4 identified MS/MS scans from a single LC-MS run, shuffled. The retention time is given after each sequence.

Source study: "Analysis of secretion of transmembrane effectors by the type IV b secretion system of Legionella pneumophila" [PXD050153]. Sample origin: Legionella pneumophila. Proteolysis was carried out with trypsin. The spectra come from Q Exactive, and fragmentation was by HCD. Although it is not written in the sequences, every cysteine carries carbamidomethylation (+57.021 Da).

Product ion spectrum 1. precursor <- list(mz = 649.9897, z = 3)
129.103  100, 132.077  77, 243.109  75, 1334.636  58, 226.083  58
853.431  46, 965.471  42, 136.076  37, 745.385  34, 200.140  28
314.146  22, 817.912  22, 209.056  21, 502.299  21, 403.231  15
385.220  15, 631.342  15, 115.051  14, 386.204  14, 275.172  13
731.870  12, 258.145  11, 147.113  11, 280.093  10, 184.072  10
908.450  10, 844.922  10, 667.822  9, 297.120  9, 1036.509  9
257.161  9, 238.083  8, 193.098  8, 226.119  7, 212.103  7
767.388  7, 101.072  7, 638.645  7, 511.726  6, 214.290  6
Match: NQATAKPNSAGYNEVQQK
Assignment confidence: 99%
Other contenders: n/a
Peaks accounted for:
129.103  100 = y1-H2O, 132.077  77 = none, 243.109  75 = b2, 1334.636  58 = y12, 226.083  58 = b2-NH3
853.431  46 = y16(2+), 965.471  42 = y8, 136.076  37 = Imm-Y, 745.385  34 = y6, 200.140  28 = internal AK
314.146  22 = b3, 817.912  22 = y15(2+), 209.056  21 = none, 502.299  21 = y4, 403.231  15 = y3
385.220  15 = y3-H2O, 631.342  15 = y5, 115.051  14 = none, 386.204  14 = y3-NH3, 275.172  13 = y2
731.870  12 = y13(2+), 258.145  11 = y2-NH3, 147.113  11 = y1, 280.093  10 = none, 184.072  10 = none
908.450  10 = y7, 844.922  10 = y16-NH3(2+), 667.822  9 = y12(2+), 297.120  9 = b3-NH3, 1036.509  9 = y9
257.161  9 = y2-H2O, 238.083  8 = none, 193.098  8 = none, 226.119  7 = none, 212.103  7 = internal PN
767.388  7 = y14(2+), 101.072  7 = Imm-Q, 638.645  7 = none, 511.726  6 = none, 214.290  6 = none
Recorded at 9.8 min

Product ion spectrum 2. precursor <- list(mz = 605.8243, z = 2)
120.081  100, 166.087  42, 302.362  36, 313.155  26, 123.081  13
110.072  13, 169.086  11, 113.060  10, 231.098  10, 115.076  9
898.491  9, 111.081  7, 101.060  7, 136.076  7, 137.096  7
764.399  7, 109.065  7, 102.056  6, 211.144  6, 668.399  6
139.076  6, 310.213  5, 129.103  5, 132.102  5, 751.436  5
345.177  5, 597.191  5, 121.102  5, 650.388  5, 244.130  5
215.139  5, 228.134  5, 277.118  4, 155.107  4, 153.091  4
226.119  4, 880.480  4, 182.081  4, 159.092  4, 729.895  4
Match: DKTPLITEFF
Assignment confidence: 99%
Other contenders: n/a
Peaks accounted for:
120.081  100 = Imm-F, 166.087  42 = y1, 302.362  36 = none, 313.155  26 = y2, 123.081  13 = none
110.072  13 = none, 169.086  11 = none, 113.060  10 = none, 231.098  10 = internal TE, 115.076  9 = none
898.491  9 = b8, 111.081  7 = none, 101.060  7 = none, 136.076  7 = none, 137.096  7 = none
764.399  7 = none, 109.065  7 = none, 102.056  6 = Imm-E, 211.144  6 = internal PL, 668.399  6 = b6
139.076  6 = none, 310.213  5 = none, 129.103  5 = none, 132.102  5 = none, 751.436  5 = b7-H2O
345.177  5 = b3, 597.191  5 = none, 121.102  5 = none, 650.388  5 = b6-H2O, 244.130  5 = b2
215.139  5 = internal IT, 228.134  5 = none, 277.118  4 = internal EF, 155.107  4 = none, 153.091  4 = none
226.119  4 = b2-H2O, 880.480  4 = b8-H2O, 182.081  4 = none, 159.092  4 = none, 729.895  4 = none
Recorded at 49.5 min

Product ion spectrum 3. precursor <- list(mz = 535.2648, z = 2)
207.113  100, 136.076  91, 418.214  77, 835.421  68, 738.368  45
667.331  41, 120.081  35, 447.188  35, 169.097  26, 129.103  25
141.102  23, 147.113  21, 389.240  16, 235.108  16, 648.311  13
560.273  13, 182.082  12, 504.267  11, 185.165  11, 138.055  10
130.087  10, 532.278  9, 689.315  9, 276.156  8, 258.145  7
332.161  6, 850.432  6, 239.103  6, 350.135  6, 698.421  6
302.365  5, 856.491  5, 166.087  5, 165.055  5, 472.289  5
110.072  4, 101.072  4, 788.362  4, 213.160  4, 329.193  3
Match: AYPAYDIEK
Assignment confidence: 99%
Other contenders: n/a
Peaks accounted for:
207.113  100 = a2, 136.076  91 = Imm-Y, 418.214  77 = y7(2+), 835.421  68 = y7, 738.368  45 = y6
667.331  41 = y5, 120.081  35 = none, 447.188  35 = internal PAYD, 169.097  26 = internal PA, 129.103  25 = y1-H2O
141.102  23 = internal PA-CO, 147.113  21 = y1, 389.240  16 = y3, 235.108  16 = b2, 648.311  13 = none
560.273  13 = internal PAYDI, 182.082  12 = none, 504.267  11 = y4, 185.165  11 = none, 138.055  10 = none
130.087  10 = y1-NH3, 532.278  9 = none, 689.315  9 = internal PAYDIE, 276.156  8 = y2, 258.145  7 = y2-H2O
332.161  6 = b3, 850.432  6 = none, 239.103  6 = none, 350.135  6 = internal AYD, 698.421  6 = none
302.365  5 = none, 856.491  5 = none, 166.087  5 = none, 165.055  5 = none, 472.289  5 = none
110.072  4 = none, 101.072  4 = none, 788.362  4 = none, 213.160  4 = none, 329.193  3 = none
Recorded at 20.0 min

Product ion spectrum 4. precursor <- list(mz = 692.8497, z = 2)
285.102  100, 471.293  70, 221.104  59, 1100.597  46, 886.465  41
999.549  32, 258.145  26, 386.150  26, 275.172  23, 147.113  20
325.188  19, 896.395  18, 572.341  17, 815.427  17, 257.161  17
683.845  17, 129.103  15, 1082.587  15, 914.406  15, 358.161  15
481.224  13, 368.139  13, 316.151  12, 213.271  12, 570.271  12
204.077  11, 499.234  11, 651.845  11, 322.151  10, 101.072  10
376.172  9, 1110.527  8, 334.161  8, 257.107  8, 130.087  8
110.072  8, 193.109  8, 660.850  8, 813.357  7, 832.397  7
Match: M(+15.99)HTIANETPVQK
Assignment confidence: 98%
Other contenders: n/a
Peaks accounted for:
285.102  100 = b2, 471.293  70 = y4, 221.104  59 = b2-CH4SO, 1100.597  46 = y10, 886.465  41 = y8
999.549  32 = y9, 258.145  26 = y2-NH3, 386.150  26 = b3, 275.172  23 = y2, 147.113  20 = y1
325.188  19 = internal PVQ, 896.395  18 = b8-H2O, 572.341  17 = y5, 815.427  17 = y7, 257.161  17 = y2-H2O
683.845  17 = precursor-H2O(2+), 129.103  15 = y1-H2O, 1082.587  15 = y10-H2O, 914.406  15 = b8, 358.161  15 = none
481.224  13 = b4-H2O, 368.139  13 = b3-H2O, 316.151  12 = none, 213.271  12 = none, 570.271  12 = b5
204.077  11 = none, 499.234  11 = b4, 651.845  11 = none, 322.151  10 = b3-CH4SO, 101.072  10 = Imm-Q
376.172  9 = none, 1110.527  8 = b10, 334.161  8 = none, 257.107  8 = a2, 130.087  8 = y1-NH3
110.072  8 = Imm-H, 193.109  8 = none, 660.850  8 = precursor-CH4SO(2+), 813.357  7 = b7, 832.397  7 = none
Recorded at 10.8 min